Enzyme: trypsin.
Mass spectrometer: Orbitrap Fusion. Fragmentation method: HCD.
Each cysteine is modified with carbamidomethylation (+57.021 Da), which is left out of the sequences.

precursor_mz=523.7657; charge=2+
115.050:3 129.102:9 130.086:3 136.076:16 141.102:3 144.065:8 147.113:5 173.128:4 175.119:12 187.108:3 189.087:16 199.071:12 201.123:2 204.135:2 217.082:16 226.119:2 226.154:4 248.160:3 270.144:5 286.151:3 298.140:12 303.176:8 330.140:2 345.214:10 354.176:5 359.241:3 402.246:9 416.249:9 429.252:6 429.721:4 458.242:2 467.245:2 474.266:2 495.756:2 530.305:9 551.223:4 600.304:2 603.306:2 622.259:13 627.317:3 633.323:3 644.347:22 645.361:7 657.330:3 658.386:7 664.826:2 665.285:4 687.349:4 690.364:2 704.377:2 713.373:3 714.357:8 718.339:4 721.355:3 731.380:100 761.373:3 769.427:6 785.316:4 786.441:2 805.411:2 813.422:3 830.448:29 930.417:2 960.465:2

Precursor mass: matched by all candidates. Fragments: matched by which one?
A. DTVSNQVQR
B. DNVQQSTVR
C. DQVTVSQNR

DTVSNQVQR, listed as A.

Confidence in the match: 99%
Labelled peaks: int TV-28 (173.128), y1 (175.119), int VS (187.108), a2 (189.087), b2-18 (199.071), int TV (201.123), b2 (217.082), y2-17 (286.151), b3-18 (298.140), y2 (303.176), int SNQ (330.140), y3 (402.246), y4 (530.305), y5-17 (627.317), y5 (644.347), y6-18 (713.373), y6-17 (714.357), y6 (731.380), y7-17 (813.422), y7 (830.448)